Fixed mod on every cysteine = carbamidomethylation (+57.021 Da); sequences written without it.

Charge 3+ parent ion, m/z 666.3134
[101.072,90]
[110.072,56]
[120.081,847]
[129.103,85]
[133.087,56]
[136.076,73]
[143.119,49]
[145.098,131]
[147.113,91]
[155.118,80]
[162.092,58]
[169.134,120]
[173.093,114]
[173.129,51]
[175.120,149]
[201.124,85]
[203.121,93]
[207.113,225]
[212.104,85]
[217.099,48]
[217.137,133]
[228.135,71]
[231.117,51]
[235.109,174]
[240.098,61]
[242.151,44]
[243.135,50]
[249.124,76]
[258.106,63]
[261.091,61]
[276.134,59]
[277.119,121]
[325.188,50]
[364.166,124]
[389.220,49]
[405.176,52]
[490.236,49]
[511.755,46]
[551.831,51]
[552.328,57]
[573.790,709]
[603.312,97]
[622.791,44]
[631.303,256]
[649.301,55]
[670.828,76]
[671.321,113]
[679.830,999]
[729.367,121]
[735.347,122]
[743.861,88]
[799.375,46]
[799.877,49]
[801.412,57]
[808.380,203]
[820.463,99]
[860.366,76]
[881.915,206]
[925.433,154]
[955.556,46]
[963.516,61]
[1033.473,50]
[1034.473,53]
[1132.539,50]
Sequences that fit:
  FSFEQPDGRAQMPTTER (99%)
Modifications: none; Elemental formula: C85H129N25O29S; Precursor error: +3.8 ppm; Share of listed intensity explained: 64%; Bond coverage: 9 of 16; Protein match: Caspase-1 (CASP1, P29466); Order not shown by the fragments: G8-M12, P13-E16
Identified fragments: Q immonium (101.072); F immonium (120.081); y1 (175.120); a2 (207.113); b2-H2O (217.099); b2 (235.109); FE-CO internal (249.124); FE internal (277.119); b3-H2O (364.166); FEQ internal (405.176); y10^2+ (573.790); y5 (603.312); y11-NH3^2+ (622.791); y11^2+ (631.303); y12-H2O^2+ (670.828); y12-NH3^2+ (671.321); y12^2+ (679.830); y13-NH3^2+ (735.347); y13^2+ (743.861); y14-H2O^2+ (799.375); y14-H2O^2+ M+1 (799.877); y14^2+ (808.380); y15^2+ (881.915); y16^2+ (925.433)

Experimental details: Source organism: Homo sapiens. Conditions of this sample: material: colorectal tissue, microdissected cells (FFPE); clinical group: adenoma. Proteins were digested with trypsin. Frag. method: HCD.